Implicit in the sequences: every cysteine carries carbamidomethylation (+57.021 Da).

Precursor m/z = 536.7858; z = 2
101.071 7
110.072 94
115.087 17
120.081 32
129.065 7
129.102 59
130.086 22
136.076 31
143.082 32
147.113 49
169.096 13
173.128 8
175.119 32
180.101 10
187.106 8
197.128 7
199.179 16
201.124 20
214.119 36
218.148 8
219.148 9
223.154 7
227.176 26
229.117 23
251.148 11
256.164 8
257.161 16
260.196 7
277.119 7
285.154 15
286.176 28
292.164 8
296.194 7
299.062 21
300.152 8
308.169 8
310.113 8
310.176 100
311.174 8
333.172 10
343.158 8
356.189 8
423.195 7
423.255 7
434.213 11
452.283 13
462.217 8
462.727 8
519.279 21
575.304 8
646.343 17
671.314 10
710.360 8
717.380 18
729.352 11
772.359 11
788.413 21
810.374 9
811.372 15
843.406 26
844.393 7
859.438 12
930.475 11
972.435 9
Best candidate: AAAAAAALEDAK, probability 99%
Mods: none; Calculated monoisotopic mass: 1071.5560 Da; Intensity explained: 35%; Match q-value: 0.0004; Precursor neutral mass: 1071.557 Da; Residues whose order the peaks leave open: none
Annotation: {"a2+": 115.09, "y1-H2O+": 129.10, "y1-NH3+": 130.09, "b2+": 143.08, "y1+": 147.11, "y2-NH3+": 201.12, "b3+": 214.12, "y2+": 218.15, "int AAL": 256.16, "a4+": 257.16, "b4+": 285.15, "y3+": 333.17, "b5+": 356.19, "y4+": 462.22, "y5+": 575.30, "y6+": 646.34, "y7+": 717.38, "y8+": 788.41, "y9+": 859.44, "y10+": 930.48}

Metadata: Protease used: trypsin. Acquired with HCD fragmentation.